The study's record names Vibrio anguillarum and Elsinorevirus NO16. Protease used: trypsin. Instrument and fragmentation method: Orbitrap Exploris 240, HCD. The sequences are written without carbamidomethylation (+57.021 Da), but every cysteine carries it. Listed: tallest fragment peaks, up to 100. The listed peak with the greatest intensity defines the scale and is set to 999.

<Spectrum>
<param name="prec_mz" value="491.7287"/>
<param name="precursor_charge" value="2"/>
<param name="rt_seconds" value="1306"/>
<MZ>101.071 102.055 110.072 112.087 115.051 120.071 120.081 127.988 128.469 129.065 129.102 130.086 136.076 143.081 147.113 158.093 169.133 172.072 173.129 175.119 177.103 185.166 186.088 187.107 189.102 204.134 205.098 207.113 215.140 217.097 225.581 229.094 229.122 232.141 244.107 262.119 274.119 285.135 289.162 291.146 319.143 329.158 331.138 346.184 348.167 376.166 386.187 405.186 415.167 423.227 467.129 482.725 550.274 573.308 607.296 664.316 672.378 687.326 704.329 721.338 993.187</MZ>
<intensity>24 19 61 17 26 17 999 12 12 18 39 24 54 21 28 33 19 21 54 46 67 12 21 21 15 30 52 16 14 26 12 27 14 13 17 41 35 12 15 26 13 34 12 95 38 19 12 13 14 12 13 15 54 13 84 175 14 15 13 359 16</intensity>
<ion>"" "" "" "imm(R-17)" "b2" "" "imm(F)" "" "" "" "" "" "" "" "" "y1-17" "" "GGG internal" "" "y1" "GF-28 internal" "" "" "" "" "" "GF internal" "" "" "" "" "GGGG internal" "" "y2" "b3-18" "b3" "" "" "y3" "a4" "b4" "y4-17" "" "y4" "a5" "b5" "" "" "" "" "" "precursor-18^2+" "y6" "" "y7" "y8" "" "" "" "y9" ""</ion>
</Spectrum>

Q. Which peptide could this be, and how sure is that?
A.
#1 GGFGGGGFGGGR 99%

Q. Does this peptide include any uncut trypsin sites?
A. No, none.

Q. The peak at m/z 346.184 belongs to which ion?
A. What appears at m/z 346.184 is y4, namely the last 4 residues (GGGR), charge 1+.